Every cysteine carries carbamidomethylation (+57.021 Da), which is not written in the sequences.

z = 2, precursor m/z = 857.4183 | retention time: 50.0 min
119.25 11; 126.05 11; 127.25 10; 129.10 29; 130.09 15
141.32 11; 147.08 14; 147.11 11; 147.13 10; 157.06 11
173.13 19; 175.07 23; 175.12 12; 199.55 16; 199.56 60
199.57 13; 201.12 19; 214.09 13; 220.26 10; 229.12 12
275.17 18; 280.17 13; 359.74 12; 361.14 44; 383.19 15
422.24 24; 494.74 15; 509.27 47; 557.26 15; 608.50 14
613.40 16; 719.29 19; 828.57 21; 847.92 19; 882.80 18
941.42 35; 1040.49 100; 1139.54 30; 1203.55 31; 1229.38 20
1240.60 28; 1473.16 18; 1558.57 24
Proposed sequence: SSADLTVVDTTDSFGAK
Assignment confidence: good
Close rivals: none
Mods: none | Error: +6.7 ppm | Matched intensity: 51% | Bond coverage: 10 of 16 | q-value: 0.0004 | Protein: Serine/arginine repetitive matrix protein 2 (G4VL13) | Protein positions: 974-990 | Protein's organism: Schistosoma mansoni | Precursor neutral mass: 1712.822 Da
Peaks accounted for: y1 at 147.11, y3 at 275.17, y4 at 422.24, y5 at 509.27, y9 at 941.42, y10 at 1040.49, y11 at 1139.54, y12 at 1240.60, b2 at 175.07, b4 at 361.14, y1-H2O at 129.10, y1-NH3 at 130.09, y2-NH3 at 201.12, b2-H2O at 157.06, b6-H2O at 557.26, a2 at 147.08, internal DL at 229.12

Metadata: The material is from Schistosoma mansoni. Sample conditions: material: esophageal fragment; time: adult, 45 days after mouse infection. Proteins were subjected to digestion with trypsin.